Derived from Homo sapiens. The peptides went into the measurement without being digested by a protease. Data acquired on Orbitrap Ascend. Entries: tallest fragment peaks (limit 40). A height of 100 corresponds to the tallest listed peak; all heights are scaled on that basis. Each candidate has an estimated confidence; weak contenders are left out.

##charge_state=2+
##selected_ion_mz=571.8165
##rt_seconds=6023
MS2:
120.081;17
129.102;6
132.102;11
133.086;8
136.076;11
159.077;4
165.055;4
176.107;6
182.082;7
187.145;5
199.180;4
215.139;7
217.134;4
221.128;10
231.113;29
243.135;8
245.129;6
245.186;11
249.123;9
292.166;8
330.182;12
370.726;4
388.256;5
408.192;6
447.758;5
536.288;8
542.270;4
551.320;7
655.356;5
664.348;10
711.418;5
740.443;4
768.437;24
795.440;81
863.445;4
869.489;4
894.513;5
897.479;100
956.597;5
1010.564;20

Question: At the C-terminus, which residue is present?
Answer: Leucine or isoleucine (L/I)

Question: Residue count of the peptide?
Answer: The peptide has 9 residues.

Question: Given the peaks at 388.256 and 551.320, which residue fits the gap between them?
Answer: Gap of 163.064 observed, consistent with residue mass 163.063 for tyrosine (Y).

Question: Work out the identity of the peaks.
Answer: y(1) at 132.102, y(3) at 388.256, y(4) at 551.320, y(6) at 795.440, y(7) at 894.513, y(7)^2 at 447.758, b(2) at 249.123, y(2)-NH3 at 243.135, b(2)-H2O at 231.113, b(3)-H2O at 330.182, a(2) at 221.128, internal PF-CO at 217.134, internal PF at 245.129, internal YK at 292.166, internal PFY at 408.192, internal PFYK at 536.288, internal PFYKQ at 664.348, imm. F at 120.081, imm. Y at 136.076

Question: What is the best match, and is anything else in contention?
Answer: FTVPFYKQL
Assignment confidence: 99%
Other candidates: none in contention
Further peaks fit a co-eluting peptide: GEAQRLIEIL (2+), giving y(2) at 245.186, b(5) at 542.270, b(6) at 655.356, b(7) at 768.437, b(8) at 897.479, b(9) at 1010.564